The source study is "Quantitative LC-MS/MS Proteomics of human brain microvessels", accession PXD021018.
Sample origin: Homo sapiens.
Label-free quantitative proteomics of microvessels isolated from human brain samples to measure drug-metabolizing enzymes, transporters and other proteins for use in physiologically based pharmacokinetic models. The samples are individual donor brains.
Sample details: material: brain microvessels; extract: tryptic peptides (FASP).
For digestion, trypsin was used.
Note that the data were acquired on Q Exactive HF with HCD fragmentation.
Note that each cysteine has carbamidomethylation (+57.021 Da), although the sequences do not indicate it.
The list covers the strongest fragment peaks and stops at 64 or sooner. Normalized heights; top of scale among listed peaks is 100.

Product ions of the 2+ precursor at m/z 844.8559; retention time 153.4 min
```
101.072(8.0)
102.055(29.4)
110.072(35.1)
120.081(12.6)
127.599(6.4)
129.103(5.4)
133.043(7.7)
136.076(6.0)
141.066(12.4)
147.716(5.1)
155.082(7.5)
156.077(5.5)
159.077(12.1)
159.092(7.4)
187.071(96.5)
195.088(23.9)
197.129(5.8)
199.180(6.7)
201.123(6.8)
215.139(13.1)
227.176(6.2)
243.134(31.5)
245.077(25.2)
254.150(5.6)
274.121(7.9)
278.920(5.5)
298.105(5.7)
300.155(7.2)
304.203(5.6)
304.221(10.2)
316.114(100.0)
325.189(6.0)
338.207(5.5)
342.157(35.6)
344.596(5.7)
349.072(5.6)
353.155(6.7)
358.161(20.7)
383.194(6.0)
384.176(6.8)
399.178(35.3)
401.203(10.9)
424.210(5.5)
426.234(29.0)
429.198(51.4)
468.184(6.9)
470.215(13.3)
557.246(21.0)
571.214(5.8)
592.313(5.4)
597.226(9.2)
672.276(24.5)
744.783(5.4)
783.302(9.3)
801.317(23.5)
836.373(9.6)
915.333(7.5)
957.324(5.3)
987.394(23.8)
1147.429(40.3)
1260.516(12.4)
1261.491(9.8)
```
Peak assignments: 102.06 is immonium E, 110.07 is immonium H, 133.04 is immonium C(cam), 159.08 is a2, 159.09 is immonium W, 187.07 is b2, 195.09 is GH internal, 199.18 is LL-CO internal, 215.14 is EL-CO internal, 227.18 is LL internal, 243.13 is EL internal, 245.08 is DE internal, 274.12 is LC internal, 298.11 is b3-H2O, 316.11 is b3, 342.16 is y2, 353.16 is SAGH internal, 358.16 is DEL internal, 399.18 is y3, 401.20 is a4, 429.20 is b4, 470.22 is y4, 557.25 is y5, 672.28 is y6, 783.30 is y7-H2O, 801.32 is y7, 987.39 is y8, 1147.43 is y9, 1260.52 is y10
Likeliest peptide: ADELLCWEDSAGHW
Est. probability: 99%
Lower-ranked matches: none
Mods: only the fixed ones
Chemical formula: C74H101N19O25S
Theoretical neutral mass: 1687.6937 Da
Explained intensity: 75%
Bonds covered: 11 of 13
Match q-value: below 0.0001
From protein: Nucleoside diphosphate kinase 3 (NME3, Q13232)
Position in protein: 153-166
Taxon: Homo sapiens
Precursor neutral mass: 1687.697 Da
Cleavage: one end was not made by the enzyme
Residues the ladder does not order: A1-D2, H13-W14